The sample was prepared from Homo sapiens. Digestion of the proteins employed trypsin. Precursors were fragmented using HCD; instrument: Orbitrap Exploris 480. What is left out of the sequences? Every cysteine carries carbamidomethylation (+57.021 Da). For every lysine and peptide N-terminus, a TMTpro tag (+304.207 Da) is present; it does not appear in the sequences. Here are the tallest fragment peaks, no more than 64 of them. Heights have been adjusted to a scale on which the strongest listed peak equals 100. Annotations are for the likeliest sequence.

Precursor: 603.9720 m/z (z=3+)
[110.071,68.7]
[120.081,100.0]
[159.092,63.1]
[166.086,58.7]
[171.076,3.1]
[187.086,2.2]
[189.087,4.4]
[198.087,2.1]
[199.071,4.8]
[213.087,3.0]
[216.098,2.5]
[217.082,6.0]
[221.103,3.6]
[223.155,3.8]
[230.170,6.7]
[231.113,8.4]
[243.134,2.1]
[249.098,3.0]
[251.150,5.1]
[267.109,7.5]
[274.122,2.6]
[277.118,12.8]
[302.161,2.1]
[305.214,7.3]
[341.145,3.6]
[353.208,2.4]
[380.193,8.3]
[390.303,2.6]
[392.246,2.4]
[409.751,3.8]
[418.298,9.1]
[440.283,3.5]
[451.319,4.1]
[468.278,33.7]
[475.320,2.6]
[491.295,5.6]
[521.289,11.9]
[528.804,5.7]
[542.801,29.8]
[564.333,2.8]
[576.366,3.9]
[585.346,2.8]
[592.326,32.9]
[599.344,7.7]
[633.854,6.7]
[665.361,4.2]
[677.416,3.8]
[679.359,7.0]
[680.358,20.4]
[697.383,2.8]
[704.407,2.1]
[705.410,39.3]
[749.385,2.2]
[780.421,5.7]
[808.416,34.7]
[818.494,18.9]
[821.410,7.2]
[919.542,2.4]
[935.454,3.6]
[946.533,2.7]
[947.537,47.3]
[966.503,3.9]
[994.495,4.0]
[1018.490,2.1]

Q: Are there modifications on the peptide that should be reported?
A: Nope.

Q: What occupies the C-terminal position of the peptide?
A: That is phenylalanine (F).

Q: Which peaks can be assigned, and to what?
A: {"y1 +F": 166.086, "b1 +S": 392.246, "b2 +E": 521.289, "b3 +A": 592.326, "b4 +I": 705.410, "b5 +I": 818.494, "b6 +E": 947.537, "b7^2+ +H": 542.801, "b8^2+ +L": 599.344, "b9^2+ +C": 679.359, "y2-18": 277.118, "b11-18^2+": 749.385, "a3": 564.333, "a4": 677.416, "a6": 919.542, "int. SE-28": 189.087, "int. SE-18": 199.071, "int. SE": 217.082, "int. HL-28": 223.155, "int. IE": 243.134, "int. EH-18": 249.098, "int. HL": 251.150, "int. EH": 267.109, "int. LC": 274.122, "int. IEH": 380.193, "H immonium": 110.071, "F immonium": 120.081, "intact tag": 305.214}

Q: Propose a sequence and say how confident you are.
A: SEAIIEHLCASEF - firm

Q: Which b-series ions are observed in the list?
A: b1, b2, b3, b4, b5, b6, b7, b8 and b9.

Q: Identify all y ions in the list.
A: y1.